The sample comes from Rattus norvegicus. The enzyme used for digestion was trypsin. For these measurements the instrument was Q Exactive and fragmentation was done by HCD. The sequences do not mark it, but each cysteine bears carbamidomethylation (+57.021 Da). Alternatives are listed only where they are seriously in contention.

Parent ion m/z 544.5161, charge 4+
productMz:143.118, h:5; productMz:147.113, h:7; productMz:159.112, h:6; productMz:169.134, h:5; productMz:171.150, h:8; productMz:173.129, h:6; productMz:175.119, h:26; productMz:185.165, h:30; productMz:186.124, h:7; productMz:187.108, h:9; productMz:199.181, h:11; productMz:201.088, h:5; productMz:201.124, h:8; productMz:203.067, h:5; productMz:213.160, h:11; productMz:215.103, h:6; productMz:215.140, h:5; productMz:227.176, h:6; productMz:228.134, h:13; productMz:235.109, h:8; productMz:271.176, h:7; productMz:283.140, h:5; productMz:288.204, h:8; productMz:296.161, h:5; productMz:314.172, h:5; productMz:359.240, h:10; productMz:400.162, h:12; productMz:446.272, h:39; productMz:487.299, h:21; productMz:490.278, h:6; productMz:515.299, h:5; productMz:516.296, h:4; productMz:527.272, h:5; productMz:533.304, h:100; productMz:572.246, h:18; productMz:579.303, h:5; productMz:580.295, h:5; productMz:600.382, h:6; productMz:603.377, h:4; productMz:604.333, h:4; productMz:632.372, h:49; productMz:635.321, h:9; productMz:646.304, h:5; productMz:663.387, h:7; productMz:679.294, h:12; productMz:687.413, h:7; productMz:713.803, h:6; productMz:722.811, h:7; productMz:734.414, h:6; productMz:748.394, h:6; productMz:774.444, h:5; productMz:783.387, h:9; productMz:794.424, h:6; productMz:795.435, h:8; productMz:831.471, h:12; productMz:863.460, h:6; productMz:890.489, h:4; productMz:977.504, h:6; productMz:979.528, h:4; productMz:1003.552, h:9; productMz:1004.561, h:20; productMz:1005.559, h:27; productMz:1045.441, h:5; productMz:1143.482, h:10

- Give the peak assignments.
  533.304 [y5], 632.372 [y6], 446.272 [y4], 175.119 [y1], 572.246 [b10²⁺], 400.162 [b3], 679.294 [b12²⁺], 1143.482 [b10], 187.108 [int. SV], 235.109 [a2], 288.204 [y2], 271.176 [y2-NH3], 722.811 [b13²⁺], 186.124 [y3-H2O²⁺], 713.803 [b13-H2O²⁺], 215.103 [int. DV], 159.112 [int. SV-CO], 203.067 [int. DS], 646.304 [b5], 215.140 [int. TL], 515.299 [y5-H2O]

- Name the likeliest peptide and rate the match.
  N[Deamidated]FHFVHSSADVDSVVSGTLR
Match confidence: 0.95

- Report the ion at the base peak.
  It is y5 at m/z 533.304: the last 5 residues (SGTLR), charge 1+.

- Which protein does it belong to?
  Delta-1-pyrroline-5-carboxylate dehydrogenase, mitochondrial (Aldh4a1, P0C2X9), residues 318 to 337 (other genes whose proteins hold it: 2).